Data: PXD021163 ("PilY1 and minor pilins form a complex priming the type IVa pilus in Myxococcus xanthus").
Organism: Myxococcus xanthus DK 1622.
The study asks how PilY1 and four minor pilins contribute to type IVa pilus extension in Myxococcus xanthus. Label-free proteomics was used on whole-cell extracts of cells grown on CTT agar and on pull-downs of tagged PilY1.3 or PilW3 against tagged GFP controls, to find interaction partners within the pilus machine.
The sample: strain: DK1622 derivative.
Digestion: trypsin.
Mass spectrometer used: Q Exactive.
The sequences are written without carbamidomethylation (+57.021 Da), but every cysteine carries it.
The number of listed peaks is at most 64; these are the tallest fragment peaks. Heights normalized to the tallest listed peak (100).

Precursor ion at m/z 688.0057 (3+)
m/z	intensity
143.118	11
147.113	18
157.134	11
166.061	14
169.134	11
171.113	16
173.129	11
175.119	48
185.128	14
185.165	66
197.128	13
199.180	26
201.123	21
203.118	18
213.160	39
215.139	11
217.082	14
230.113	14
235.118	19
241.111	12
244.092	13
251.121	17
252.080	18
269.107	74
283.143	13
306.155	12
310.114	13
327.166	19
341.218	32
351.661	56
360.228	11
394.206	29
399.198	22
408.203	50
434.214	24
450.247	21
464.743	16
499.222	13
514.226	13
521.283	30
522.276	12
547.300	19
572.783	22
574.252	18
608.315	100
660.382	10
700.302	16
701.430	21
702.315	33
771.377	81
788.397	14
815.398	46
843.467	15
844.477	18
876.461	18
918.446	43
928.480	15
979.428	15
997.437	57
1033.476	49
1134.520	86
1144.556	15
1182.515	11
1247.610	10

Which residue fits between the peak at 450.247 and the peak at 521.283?
The gap amounts to 71.036; the matching residue is alanine (A) at residue mass 71.037.

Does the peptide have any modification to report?
Negative.

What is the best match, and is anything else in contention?
  MHPHAQLITDFYSAFQR - very high

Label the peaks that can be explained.
mz,ion
175.119,y(1)
450.247,y(3)
521.283,y(4)
608.315,y(5)
771.377,y(6)
918.446,y(7)
1033.476,y(8)
1134.520,y(9)
1247.610,y(10)
269.107,b(2)
574.252,b(5)
702.315,b(6)
351.661,b(6)++
815.398,b(7)
408.203,b(7)++
928.480,b(8)
464.743,b(8)++
1144.556,b(10)
572.783,b(10)++
399.198,b(7)-H2O++
241.111,a(2)
197.128,internal IT-H2O
215.139,internal IT
217.082,internal TD
235.118,internal HP
306.155,internal PHA
434.214,internal PHAQ
547.300,internal PHAQL
660.382,internal PHAQLI

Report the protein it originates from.
SnoaL-like domain-containing protein (MXAN_7348, Q1CVW7), residues 1 to 17.

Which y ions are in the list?
y1, y3, y4, y5, y6, y7, y8, y9 and y10.